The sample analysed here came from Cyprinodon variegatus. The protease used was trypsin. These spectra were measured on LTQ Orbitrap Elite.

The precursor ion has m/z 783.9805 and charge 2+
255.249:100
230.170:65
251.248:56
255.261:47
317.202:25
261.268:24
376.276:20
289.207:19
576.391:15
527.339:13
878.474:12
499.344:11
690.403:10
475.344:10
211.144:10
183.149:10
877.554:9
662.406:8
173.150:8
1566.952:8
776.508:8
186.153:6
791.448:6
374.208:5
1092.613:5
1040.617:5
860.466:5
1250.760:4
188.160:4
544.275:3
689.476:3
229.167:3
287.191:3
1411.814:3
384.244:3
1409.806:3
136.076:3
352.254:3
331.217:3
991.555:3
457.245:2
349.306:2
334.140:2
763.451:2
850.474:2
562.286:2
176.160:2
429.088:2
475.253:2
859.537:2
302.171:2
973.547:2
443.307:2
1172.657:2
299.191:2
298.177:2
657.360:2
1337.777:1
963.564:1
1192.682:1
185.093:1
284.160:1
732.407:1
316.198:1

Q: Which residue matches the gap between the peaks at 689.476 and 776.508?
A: The separation is 87.032, consistent with serine (S) at residue mass 87.032.

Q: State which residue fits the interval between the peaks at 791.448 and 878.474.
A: The observed gap, 87.026, agrees with the residue mass of serine (S), 87.032.

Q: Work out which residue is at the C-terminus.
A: Lysine, K.

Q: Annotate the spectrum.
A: 376.276 -> y(1), 475.344 -> y(2), 576.391 -> y(3), 689.476 -> y(4), 776.508 -> y(5), 877.554 -> y(6), 1040.617 -> y(7), 1250.760 -> y(9), 317.202 -> b(1), 527.339 -> b(3), 690.403 -> b(4), 791.448 -> b(5), 878.474 -> b(6), 1092.613 -> b(8), 859.537 -> y(6)-18, 860.466 -> b(6)-18, 973.547 -> b(7)-18, 289.207 -> a(1), 499.344 -> a(3), 662.406 -> a(4), 763.451 -> a(5), 1566.952 -> prec, 284.160 -> internal TSI-18, 302.171 -> internal TSI, 374.208 -> internal PLY, 475.253 -> internal PLYT, 562.286 -> internal PLYTS, 136.076 -> imm Y, 230.170 -> intact tag

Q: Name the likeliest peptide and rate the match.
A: {"(tmt)-SPLYTSITVK(tmt)": "99%"}

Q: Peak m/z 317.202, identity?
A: The peak at m/z 317.202 is b(1): the first residue (S), charge 1+.